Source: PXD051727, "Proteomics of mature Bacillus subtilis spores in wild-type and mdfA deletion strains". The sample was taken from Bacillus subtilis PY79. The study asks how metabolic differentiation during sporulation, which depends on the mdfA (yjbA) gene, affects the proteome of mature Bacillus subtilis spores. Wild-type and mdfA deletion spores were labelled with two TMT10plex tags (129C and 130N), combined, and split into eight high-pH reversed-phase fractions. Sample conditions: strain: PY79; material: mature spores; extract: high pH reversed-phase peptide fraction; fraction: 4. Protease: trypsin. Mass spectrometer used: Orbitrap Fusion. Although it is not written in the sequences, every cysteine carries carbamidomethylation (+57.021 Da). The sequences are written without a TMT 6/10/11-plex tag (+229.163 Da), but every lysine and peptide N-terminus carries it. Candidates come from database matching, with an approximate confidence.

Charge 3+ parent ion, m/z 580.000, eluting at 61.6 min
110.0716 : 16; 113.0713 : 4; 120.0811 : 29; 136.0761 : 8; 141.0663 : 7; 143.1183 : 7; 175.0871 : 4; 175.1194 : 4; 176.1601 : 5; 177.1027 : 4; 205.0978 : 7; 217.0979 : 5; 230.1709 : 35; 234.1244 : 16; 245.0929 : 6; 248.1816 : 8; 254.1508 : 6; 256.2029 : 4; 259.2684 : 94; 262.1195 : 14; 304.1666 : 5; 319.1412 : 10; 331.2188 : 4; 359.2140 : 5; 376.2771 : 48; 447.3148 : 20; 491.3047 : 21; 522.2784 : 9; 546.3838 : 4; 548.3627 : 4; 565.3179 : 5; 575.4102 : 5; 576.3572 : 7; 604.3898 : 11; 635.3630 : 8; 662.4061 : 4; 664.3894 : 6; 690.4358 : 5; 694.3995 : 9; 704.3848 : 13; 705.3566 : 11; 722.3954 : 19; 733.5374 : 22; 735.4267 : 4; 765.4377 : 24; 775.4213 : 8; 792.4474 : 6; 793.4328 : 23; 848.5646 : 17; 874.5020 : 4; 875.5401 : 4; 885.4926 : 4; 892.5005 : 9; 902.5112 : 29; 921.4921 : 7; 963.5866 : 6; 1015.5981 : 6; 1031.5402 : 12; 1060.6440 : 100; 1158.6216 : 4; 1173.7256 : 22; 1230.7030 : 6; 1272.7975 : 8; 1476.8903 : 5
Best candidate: EYLSAVNQLDK (prob. 0.99)
Modified residues: only the fixed ones; Theoretical neutral mass: 1736.9714 Da; Protein match: Aldo-keto reductase YhdN (yhdN, P80874); Residues: 240-250; Organism: Bacillus subtilis; Observed mass: 1736.978 Da
Explained peaks: 376.28 y1, 491.30 y2, 604.39 y3, 359.21 b1, 522.28 b2, 635.36 b3, 722.40 b4, 793.43 b5, 892.50 b6, 704.38 b4-H2O, 775.42 b5-H2O, 331.22 a1, 694.40 a4, 765.44 a5, 136.08 imm. Y, 230.17 whole tag
Another precursor seems to contribute: FSTVAGELGSADTVR, 3+, precursor 580.31. Ions: 175.12 y1, 565.32 b3, 664.39 b4, 705.36 y7, 735.43 b5, 792.45 b6, 921.49 b7